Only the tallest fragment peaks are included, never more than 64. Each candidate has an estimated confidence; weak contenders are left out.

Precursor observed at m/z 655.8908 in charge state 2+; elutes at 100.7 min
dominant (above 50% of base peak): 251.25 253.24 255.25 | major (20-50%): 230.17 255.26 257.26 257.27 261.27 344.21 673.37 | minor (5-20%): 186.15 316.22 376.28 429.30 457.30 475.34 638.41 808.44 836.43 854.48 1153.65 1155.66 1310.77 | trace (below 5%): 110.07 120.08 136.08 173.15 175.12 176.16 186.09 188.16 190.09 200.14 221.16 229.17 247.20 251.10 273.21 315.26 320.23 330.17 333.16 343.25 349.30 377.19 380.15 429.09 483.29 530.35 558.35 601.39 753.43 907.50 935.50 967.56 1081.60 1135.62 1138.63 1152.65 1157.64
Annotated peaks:
136.08 Imm-Y
230.17 intact tag
316.22 a1
330.17 int ITD
344.21 b1
376.28 y1
380.15 int TDY
429.30 a2
457.30 b2
475.34 y2
530.35 a3
558.35 b3
638.41 y3
673.37 b4
753.43 y4
808.44 a5
836.43 b5
854.48 y5
935.50 b6
967.56 y6
1310.77 parent
Best match: [TMT6plex]-NITDYVK[TMT6plex]
Chance of being right: 99%
Monoisotopic mass: 1309.7647 Da
Precursor mass error: +1.8 ppm
Intensity explained: 35%
Bond coverage: 6 of 6
Protein match: H/ACA ribonucleoprotein complex subunit DKC1 (A0A3Q2CS30)
Protein positions: 90-96
Protein's organism: Cyprinodon variegatus
Precursor neutral mass: 1309.767 Da
Order taken from the database: none

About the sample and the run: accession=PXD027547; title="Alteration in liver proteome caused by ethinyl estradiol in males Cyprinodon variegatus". The biological material was derived from Cyprinodon variegatus. Experimental condition: run type: fraction series; material: liver; sex: male; TMT mix: 5 ethinyl estradiol 100 ng/L pools and 5 solvent control (DMSO) pools; time: 7 days exposure. enzyme=trypsin. Run on LTQ Orbitrap Elite.